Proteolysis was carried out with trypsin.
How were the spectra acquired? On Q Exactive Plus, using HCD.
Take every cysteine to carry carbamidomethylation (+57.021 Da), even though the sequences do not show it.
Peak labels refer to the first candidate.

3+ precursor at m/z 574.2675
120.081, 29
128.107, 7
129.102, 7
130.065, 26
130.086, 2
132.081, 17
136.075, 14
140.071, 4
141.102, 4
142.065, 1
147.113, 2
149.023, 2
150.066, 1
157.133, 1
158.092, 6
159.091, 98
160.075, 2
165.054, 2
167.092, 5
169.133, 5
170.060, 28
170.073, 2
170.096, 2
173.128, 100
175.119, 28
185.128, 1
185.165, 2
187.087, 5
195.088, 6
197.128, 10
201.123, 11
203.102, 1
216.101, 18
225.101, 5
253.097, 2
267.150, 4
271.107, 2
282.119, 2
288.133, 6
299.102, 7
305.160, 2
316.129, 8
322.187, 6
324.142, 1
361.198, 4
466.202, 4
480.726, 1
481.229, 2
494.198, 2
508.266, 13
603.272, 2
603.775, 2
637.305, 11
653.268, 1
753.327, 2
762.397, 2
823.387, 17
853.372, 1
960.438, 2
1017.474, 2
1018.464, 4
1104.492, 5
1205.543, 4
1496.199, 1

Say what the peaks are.
175.119 is y1 +R; 322.187 is y2 +F; 508.266 is y3 +W; 637.305 is y4 +E; 823.387 is y5 +W; 960.438 is y6 +H; 480.726 is y6++; 1017.474 is y7 +G; 1104.492 is y8 +S; 1205.543 is y9 +T; 603.272 is y9++; 201.123 is b2 +SL; 158.092 is y1-NH3; 305.160 is y2-NH3; 173.128 is a2; 167.092 is int GH-CO; 195.088 is int GH; 282.119 is int SGH; 288.133 is int WE-CO; 316.129 is int WE; 324.142 is int HW; 120.081 is imm F; 159.091 is imm W; 603.775 is y9++ isotope

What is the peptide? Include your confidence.
SLWETSGHWEWFR
Conf.: 0.99

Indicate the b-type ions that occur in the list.
b2.

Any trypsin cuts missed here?
No site was missed.

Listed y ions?
y1, y2, y3, y4, y5, y6, y7, y8 and y9.

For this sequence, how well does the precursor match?
Calculated m/z 574.2671 implies an error of +0.7 ppm.